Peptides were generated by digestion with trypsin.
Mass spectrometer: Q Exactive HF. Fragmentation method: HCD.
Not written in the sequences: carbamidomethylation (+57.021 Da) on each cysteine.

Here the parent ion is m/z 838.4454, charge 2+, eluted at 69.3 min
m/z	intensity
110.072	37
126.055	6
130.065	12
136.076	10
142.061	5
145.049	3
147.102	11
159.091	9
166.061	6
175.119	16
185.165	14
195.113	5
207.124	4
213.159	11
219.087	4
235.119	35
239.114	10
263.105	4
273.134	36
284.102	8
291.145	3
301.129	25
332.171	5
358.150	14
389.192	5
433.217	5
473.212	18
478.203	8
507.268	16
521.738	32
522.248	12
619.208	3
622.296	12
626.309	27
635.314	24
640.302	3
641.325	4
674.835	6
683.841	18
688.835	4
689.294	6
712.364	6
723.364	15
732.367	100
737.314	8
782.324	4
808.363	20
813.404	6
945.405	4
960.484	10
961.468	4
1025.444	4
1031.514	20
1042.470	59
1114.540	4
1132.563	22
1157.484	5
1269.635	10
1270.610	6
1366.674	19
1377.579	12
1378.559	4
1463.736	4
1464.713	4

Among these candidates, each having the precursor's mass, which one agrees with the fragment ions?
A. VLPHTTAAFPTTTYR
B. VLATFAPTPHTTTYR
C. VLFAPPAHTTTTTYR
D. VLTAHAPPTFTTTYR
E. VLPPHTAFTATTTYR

E

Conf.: 0.99
Assignments:
imm. H	110.072
imm. Y	136.076
y1+	175.119
a2+	185.165
PP internal	195.113
PH-CO internal	207.124
b2+	213.159
PH internal	235.119
HT internal	239.114
PPH internal	332.171
PPHT internal	433.217
y11-H2O++	626.309
y11++	635.314
y5+	641.325
y12-H2O++	674.835
y12++	683.841
y6+	712.364
y13-H2O++	723.364
y13++	732.367
y7+	813.404
y8+	960.484
y9+	1031.514
y10+	1132.563
y12+	1366.674
y13+	1463.736
Probably mixed in: NWGYDPHADDFNAR (2+), giving b2+ 301.129, b3+ 358.150, y4+ 507.268, y5+ 622.296, y7+ 808.363, y9+ 1042.470, y12+ 1377.579